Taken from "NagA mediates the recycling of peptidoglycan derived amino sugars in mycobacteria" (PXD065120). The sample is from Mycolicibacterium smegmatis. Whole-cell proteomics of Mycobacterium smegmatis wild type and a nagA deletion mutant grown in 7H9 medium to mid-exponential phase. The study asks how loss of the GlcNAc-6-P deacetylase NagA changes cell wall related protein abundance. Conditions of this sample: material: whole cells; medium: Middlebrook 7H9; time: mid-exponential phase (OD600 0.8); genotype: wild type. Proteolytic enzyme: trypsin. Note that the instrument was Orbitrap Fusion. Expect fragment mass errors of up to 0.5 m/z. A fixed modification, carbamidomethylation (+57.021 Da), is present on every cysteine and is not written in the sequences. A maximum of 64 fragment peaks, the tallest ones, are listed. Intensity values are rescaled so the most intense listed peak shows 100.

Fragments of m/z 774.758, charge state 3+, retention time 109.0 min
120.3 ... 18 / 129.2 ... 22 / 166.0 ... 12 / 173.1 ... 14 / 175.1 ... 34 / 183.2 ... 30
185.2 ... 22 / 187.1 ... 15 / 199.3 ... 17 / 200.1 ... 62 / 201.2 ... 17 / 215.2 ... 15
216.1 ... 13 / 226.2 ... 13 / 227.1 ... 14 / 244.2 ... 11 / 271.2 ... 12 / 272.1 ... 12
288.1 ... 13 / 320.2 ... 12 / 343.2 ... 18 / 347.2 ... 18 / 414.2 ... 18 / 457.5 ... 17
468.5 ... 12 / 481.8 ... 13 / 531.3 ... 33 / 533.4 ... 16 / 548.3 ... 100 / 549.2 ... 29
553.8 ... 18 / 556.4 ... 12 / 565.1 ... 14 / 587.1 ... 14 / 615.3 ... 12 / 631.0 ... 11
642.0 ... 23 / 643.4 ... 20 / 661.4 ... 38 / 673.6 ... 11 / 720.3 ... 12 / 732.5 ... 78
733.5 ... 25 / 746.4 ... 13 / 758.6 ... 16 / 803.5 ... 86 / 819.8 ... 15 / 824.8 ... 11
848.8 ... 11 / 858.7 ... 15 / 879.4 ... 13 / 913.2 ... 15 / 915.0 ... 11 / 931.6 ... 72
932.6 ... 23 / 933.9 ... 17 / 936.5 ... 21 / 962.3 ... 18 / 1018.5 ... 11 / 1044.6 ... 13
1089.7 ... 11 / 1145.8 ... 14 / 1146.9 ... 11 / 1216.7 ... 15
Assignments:
y1 +R: 175.1
y3^2 +YL: 226.2
y4 +P: 548.3
y5 +L: 661.4
y6 +A: 732.5
y7 +A: 803.5
y8 +Q: 931.6
y9 +L: 1044.6
y10 +T: 1145.8
y11 +A: 1216.7
b2 +AQ: 200.1
b3 +F: 347.2
b9: 936.5
b11^2 +VA: 553.8
y4-17: 531.3
b2-17: 183.2
b6-18: 615.3
b13-18^2: 631.0
b10-17 or b20^2: 1018.5
Imm-F: 120.3
y4+i: 549.2
y6+i: 733.5
y8+i: 932.6
y10+i: 1146.9
Candidate sequences:
- AQFATNVFGVAATLQAALPYLR: high, 99%
PTMs: none
Theoretical neutral mass: 2321.2532 Da
Matched intensity: 57%
Cleavages seen: 13 of 21
Protein: Short chain dehydrogenase (MSMEG_3426, A0QXU2)
Residues: 101-122
Residues the ladder does not order: A1-Q2, A4-G9, V10-A11, Y20-L21